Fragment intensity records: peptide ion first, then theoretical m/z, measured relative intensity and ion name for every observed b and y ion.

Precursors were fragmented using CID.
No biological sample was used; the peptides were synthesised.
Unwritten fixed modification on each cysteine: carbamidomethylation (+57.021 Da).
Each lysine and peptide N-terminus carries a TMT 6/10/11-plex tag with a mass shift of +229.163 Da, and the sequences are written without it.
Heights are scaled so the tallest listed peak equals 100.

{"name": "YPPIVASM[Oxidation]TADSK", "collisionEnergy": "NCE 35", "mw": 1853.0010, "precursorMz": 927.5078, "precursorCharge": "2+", "mz_array": [376.276, 393.234, 463.308, 700.423, 731.395, 799.492, 870.529, 897.455, 984.487, 1055.524, 1154.592, 1391.708, 1461.782, 1478.740], "intensity_array": [8, 31, 31, 8, 100, 8, 4, 8, 4, 8, 8, 19, 42, 4], "assignment": ["y1+", "b1+", "y2+", "b4+", "y12++", "b5+", "b6+", "y6+", "y7+", "y8+", "y9+", "b11+", "y12+", "b12+"]}

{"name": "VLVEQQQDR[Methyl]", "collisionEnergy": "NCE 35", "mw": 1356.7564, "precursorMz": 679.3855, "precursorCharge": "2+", "mz_array": [304.162, 329.239, 432.220, 442.323, 541.391, 560.279, 670.434, 688.337, 798.492, 817.380, 916.448, 926.551, 1029.532, 1054.609, 1169.636], "intensity_array": [3, 53, 4, 59, 57, 8, 66, 22, 27, 43, 51, 21, 100, 12, 75], "assignment": ["y2+", "b1+", "y3+", "b2+", "b3+", "y4+", "b4+", "y5+", "b5+", "y6+", "y7+", "b6+", "y8+", "b7+", "b8+"]}

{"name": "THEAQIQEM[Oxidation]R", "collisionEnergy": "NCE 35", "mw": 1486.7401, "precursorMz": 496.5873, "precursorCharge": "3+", "mz_array": [175.119, 234.642, 290.131, 299.163, 322.154, 331.218, 334.682, 346.673, 398.711, 410.703, 446.221, 451.197, 455.253, 468.277, 510.743, 519.282, 579.255, 583.804, 597.319, 657.321, 668.357, 692.340, 796.415, 820.398, 891.435, 909.499], "intensity_array": [2, 5, 1, 28, 13, 2, 42, 4, 100, 2, 5, 18, 28, 24, 2, 13, 44, 21, 10, 4, 18, 33, 9, 15, 5, 3], "assignment": ["y1+", "b2++", "y4++", "b3++", "y2+", "b1+", "b4++", "y5++", "b5++", "y6++", "y7++", "y3+", "b6++", "b2+", "y8++", "b7++", "y4+", "b8++", "b3+", "b9++", "b4+", "y5+", "b5+", "y6+", "y7+", "b6+"]}

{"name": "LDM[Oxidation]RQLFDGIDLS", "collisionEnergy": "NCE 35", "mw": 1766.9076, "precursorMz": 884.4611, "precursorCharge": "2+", "mz_array": [343.254, 458.281, 632.831, 661.342, 717.884, 766.362, 775.398, 831.940, 1264.656, 1310.641], "intensity_array": [3, 36, 79, 5, 8, 5, 100, 23, 3, 15], "assignment": ["b1+", "b2+", "b8++", "b9++", "b10++", "y7+", "b11++", "b12++", "b8+", "y11+"]}

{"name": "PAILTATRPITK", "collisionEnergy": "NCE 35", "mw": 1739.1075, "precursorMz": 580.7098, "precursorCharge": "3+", "mz_array": [188.642, 344.234, 376.276, 398.260, 422.284, 472.808, 477.323, 508.327, 511.344, 527.335, 558.851, 590.407, 615.393, 624.428, 632.403, 671.935, 682.927, 687.460, 707.453, 725.476, 796.513, 897.561, 944.609, 1015.646, 1116.694, 1229.778], "intensity_array": [2, 5, 14, 13, 2, 3, 25, 5, 25, 44, 10, 5, 25, 18, 1, 13, 3, 100, 22, 15, 11, 8, 1, 2, 3, 2], "assignment": ["y1++", "y4++", "y1+", "b2+", "y5++", "y6++", "y2+", "y7++", "b3+", "b8++", "y8++", "y3+", "y9++", "b4+", "b10++", "y10++", "b11++", "y4+", "y11++", "b5+", "b6+", "b7+", "y6+", "y7+", "y8+", "y9+"]}

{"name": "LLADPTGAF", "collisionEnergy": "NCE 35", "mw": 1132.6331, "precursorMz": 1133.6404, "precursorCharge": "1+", "mz_array": [343.254, 456.338, 492.245, 527.375, 642.402, 739.455, 840.503, 897.524, 968.561], "intensity_array": [4, 9, 2, 9, 100, 1, 4, 7, 25], "assignment": ["b1+", "b2+", "y5+", "b3+", "b4+", "b5+", "b6+", "b7+", "b8+"]}

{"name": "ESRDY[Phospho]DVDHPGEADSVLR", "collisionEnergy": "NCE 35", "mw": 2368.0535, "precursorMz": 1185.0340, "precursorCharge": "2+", "mz_array": [359.213, 474.303, 589.330, 602.346, 660.367, 717.373, 826.851, 846.432, 855.354, 884.365, 890.872, 943.484, 948.386, 960.403, 962.415, 991.902, 1005.931, 1041.436, 1075.429, 1080.543, 1097.978, 1174.498, 1195.570, 1289.525, 1294.639, 1409.666, 1426.584, 1580.658, 1652.695, 1709.701, 1895.765], "intensity_array": [2, 16, 2, 3, 5, 10, 1, 10, 1, 2, 2, 17, 4, 4, 2, 2, 4, 1, 18, 100, 4, 2, 3, 71, 15, 4, 9, 1, 4, 1, 7], "assignment": ["b1+", "y4+", "y5+", "b3+", "y6+", "b4+", "y14++", "y8+", "b12++", "y15++", "b13++", "y9+", "b14++", "b5+", "y16++", "b15++", "y17++", "b16++", "b6+", "y10+", "b17++", "b7+", "y11+", "b8+", "y12+", "y13+", "b9+", "b11+", "y14+", "b12+", "b14+"]}

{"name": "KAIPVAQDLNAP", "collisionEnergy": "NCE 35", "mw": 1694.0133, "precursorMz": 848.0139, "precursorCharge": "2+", "mz_array": [583.887, 587.428, 641.400, 658.465, 697.942, 754.964, 771.549, 790.482, 924.479, 967.670, 1038.708], "intensity_array": [1, 1, 16, 1, 10, 35, 9, 100, 2, 2, 2], "assignment": ["b7++", "b1+", "b8++", "b2+", "b9++", "b10++", "b3+", "b11++", "y9+", "b5+", "b6+"]}

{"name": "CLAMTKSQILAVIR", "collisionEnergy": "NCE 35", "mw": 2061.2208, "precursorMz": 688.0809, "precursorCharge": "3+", "mz_array": [229.658, 288.203, 387.271, 390.201, 458.309, 503.285, 571.393, 574.322, 582.338, 625.854, 628.916, 679.440, 689.883, 705.363, 744.960, 746.425, 780.479, 802.967, 806.410, 812.535, 837.021, 838.486, 888.020, 899.567, 944.562, 1256.825, 1357.873, 1488.913], "intensity_array": [2, 10, 5, 24, 11, 19, 17, 34, 36, 13, 16, 19, 29, 14, 28, 56, 23, 78, 24, 11, 58, 100, 94, 26, 52, 1, 2, 1], "assignment": ["y4++", "y2+", "y3+", "b1+", "y4+", "b2+", "y5+", "b3+", "b6++", "b7++", "y9++", "y10++", "b8++", "b4+", "y11++", "b9++", "y12++", "b10++", "b5+", "y7+", "y13++", "b11++", "b12++", "y8+", "b13++", "y9+", "y10+", "y11+"]}

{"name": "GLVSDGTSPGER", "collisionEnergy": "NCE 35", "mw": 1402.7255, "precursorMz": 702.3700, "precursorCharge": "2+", "mz_array": [287.192, 304.162, 361.183, 400.276, 458.236, 499.344, 545.268, 559.278, 586.376, 646.315, 703.337, 758.425, 818.364, 859.472, 905.396, 946.504, 1004.464, 1100.578, 1117.548, 1229.621], "intensity_array": [40, 2, 2, 96, 56, 100, 16, 1, 53, 6, 3, 12, 14, 32, 63, 83, 45, 5, 11, 42], "assignment": ["b1+", "y2+", "y3+", "b2+", "y4+", "b3+", "y5+", "y11++", "b4+", "y6+", "y7+", "b6+", "y8+", "b7+", "y9+", "b8+", "y10+", "b10+", "y11+", "b11+"]}

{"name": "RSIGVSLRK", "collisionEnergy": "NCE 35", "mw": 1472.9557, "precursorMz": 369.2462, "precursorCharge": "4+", "mz_array": [188.642, 193.639, 237.155, 266.692, 293.697, 296.866, 322.208, 323.234, 334.560, 363.571, 366.750, 366.903, 376.276, 386.271, 415.258, 416.284, 444.795, 471.800, 473.303, 501.337, 532.377, 544.853, 829.509], "intensity_array": [3, 20, 19, 1, 3, 1, 12, 7, 4, 12, 1, 1, 33, 3, 68, 16, 100, 20, 4, 19, 3, 12, 1], "assignment": ["y1++", "b1++", "b2++", "y2++", "b3++", "y6+++", "b4++", "y3++", "y7+++", "y8+++", "y4++", "b8+++", "y1+", "b1+", "b6++", "y5++", "y6++", "b7++", "b2+", "y7++", "y2+", "y8++", "b6+"]}

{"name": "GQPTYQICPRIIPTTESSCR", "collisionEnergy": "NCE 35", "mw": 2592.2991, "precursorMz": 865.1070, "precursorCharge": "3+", "mz_array": [287.192, 335.150, 415.250, 422.182, 469.206, 509.214, 512.303, 525.748, 613.351, 638.256, 660.340, 708.867, 715.874, 739.304, 772.416, 776.414, 788.882, 828.958, 840.352, 845.424, 877.485, 904.473, 909.453, 928.009, 937.404, 978.532, 990.985, 1017.557, 1041.509, 1043.054, 1050.488, 1086.570, 1090.035, 1130.086, 1154.065, 1163.573, 1177.587, 1210.101, 1656.909], "intensity_array": [8, 2, 23, 2, 1, 28, 1, 1, 10, 3, 2, 14, 21, 5, 19, 12, 6, 45, 5, 10, 4, 21, 5, 7, 38, 10, 5, 16, 6, 55, 14, 14, 100, 11, 8, 13, 12, 23, 1], "assignment": ["b1+", "y2+", "b2+", "y3+", "y8++", "y4+", "b3+", "y9++", "b4+", "y5+", "y11++", "y12++", "b10++", "y6+", "b11++", "b5+", "y13++", "b12++", "y7+", "y14++", "b13++", "b6+", "y15++", "b14++", "y8+", "b15++", "y16++", "b7+", "y17++", "b16++", "y9+", "b17++", "y18++", "b18++", "y19++", "y10+", "b8+", "b19++", "b12+"]}

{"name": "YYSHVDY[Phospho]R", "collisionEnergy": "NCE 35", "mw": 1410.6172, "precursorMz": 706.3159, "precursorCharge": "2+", "mz_array": [390.698, 393.234, 418.149, 497.745, 533.176, 556.297, 619.260, 632.244, 643.329, 769.303, 780.388, 856.335, 879.456, 994.483, 1019.398, 1237.513], "intensity_array": [1, 7, 91, 5, 4, 9, 4, 2, 8, 4, 7, 8, 8, 100, 8, 3], "assignment": ["b4++", "b1+", "y2+", "b6++", "y3+", "b2+", "b7++", "y4+", "b3+", "y5+", "b4+", "y6+", "b5+", "b6+", "y7+", "b7+"]}

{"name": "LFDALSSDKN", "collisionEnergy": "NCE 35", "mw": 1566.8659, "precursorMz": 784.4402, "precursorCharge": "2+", "mz_array": [343.254, 490.319, 539.783, 605.346, 676.387, 692.378, 718.414, 789.471, 876.503, 892.494, 963.531, 1078.558, 1225.626], "intensity_array": [12, 48, 2, 100, 22, 7, 26, 10, 8, 9, 66, 64, 17], "assignment": ["b1+", "y2+", "y8++", "y3+", "b4+", "y4+", "b9++", "b5+", "b6+", "y6+", "y7+", "y8+", "y9+"]}